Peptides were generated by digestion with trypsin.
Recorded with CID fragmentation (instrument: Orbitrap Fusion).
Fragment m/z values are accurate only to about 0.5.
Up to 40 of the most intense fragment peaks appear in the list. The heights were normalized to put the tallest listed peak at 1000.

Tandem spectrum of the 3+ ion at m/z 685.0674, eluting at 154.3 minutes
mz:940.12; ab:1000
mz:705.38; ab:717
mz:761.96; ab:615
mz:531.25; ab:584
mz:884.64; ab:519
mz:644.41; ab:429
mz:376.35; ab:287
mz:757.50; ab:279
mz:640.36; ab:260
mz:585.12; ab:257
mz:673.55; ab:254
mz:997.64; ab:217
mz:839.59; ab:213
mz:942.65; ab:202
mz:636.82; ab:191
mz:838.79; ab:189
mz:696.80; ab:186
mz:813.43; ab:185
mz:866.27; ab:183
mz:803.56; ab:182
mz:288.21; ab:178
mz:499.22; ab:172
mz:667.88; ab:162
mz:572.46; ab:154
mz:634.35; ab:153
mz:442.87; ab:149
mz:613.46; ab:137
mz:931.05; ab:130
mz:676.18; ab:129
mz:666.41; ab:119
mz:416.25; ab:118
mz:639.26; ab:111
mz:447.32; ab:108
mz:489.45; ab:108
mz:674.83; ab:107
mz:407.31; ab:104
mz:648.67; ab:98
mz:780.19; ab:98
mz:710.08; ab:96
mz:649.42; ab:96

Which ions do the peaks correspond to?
{"288.21": "y_2+ +IR", "416.25": "y_3+ +Q", "531.25": "y_4+ +D", "644.41": "y_5+ +L", "757.50": "y_6+ +L", "942.65": "y_8+ +GQ", "813.43": "b_5+", "884.64": "b_6+ +A", "997.64": "b_7+ +L", "705.38": "b_11++", "761.96": "b_12++ +L", "940.12": "b_15++ +DQI", "666.41": "b_4-H2O+", "931.05": "b_15-H2O++", "585.12": "b_9++ or y_10++"}

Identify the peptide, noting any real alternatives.
(+229.16)-LVELEALNGQLLDQIR (confidence 99%)